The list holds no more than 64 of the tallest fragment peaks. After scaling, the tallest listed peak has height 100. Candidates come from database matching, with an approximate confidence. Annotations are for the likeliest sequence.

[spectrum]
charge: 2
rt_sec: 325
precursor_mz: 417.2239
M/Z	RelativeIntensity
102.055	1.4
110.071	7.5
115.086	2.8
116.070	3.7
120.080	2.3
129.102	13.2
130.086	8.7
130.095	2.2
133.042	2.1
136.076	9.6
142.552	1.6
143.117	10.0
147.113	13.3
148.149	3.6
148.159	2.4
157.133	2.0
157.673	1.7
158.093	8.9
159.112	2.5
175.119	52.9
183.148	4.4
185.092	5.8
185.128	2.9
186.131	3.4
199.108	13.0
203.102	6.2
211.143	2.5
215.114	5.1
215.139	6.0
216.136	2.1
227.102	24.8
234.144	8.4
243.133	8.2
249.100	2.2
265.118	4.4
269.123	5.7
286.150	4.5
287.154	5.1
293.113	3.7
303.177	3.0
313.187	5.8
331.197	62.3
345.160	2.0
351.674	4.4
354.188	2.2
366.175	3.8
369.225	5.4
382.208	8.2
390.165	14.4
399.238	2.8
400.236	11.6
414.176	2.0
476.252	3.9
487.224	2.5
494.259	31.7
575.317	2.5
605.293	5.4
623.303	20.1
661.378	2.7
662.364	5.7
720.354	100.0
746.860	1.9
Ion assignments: y1 at 147.113 | y2 at 234.144 | y3 at 331.197 | y4 at 494.259 | y5 at 623.303 | y6 at 720.354 | b2 at 211.143 | y1-H2O at 129.102 | y1-NH3 at 130.086 | y2-H2O at 216.136 | y3-H2O at 313.187 | y4-H2O at 476.252 | y5-H2O at 605.293 | y6-H2O²⁺ at 351.674 | a2 at 183.148 | internal-PS at 185.092 | internal-PE-CO at 199.108 | internal-PE at 227.102 | internal-EY-CO at 265.118 | internal-EY at 293.113 | internal-PEY at 390.165 | E immonium at 102.055 | Y immonium at 136.076
First choice: LPEYPSK
How sure: near certain, 99%
Modifications: none | Formula: C39H60N8O12 | Calculated mass: 832.4331 Da | Explained intensity: 63% | Bonds covered: 6 of 6 | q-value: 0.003 | Neutral mass: 832.433 Da

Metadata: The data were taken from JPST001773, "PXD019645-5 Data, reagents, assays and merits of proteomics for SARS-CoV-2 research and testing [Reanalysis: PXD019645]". Protease: trypsin. Which instrument? Orbitrap Fusion Lumos.